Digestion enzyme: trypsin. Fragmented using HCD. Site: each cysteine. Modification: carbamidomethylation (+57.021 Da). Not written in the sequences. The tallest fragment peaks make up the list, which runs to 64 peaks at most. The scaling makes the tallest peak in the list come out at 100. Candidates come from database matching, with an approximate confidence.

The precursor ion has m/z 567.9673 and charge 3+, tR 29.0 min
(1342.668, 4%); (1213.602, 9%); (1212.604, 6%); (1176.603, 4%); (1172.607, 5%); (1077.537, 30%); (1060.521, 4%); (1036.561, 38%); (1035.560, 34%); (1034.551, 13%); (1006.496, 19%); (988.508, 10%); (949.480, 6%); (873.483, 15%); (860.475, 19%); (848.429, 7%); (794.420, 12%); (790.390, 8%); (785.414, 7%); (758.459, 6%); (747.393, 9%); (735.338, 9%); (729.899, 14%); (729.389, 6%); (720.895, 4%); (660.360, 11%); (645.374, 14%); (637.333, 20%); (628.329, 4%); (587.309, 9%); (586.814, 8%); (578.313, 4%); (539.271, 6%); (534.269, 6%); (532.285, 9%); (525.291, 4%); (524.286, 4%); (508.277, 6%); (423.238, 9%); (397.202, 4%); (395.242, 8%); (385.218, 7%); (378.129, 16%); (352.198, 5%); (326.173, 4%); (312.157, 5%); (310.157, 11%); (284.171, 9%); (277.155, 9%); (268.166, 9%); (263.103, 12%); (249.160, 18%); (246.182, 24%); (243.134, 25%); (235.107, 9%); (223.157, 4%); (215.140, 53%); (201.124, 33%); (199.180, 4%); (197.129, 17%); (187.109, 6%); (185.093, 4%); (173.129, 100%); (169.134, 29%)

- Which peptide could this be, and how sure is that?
  SIIDPVAGTLSNHYSK 99%

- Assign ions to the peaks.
  173.129 = a2 | 201.124 = b2 | 268.166 = int(PVA) | 312.157 = int(DPV) | 326.173 = int(IDP) | 508.277 = b5-H2O | 534.269 = y4 | 539.271 = y10++ | 628.329 = y12-H2O++ | 637.333 = y12++ | 735.338 = y6 | 848.429 = y7 | 949.480 = y8 | 1006.496 = y9 | 1036.561 = b11-H2O | 1077.537 = y10 | 1176.603 = y11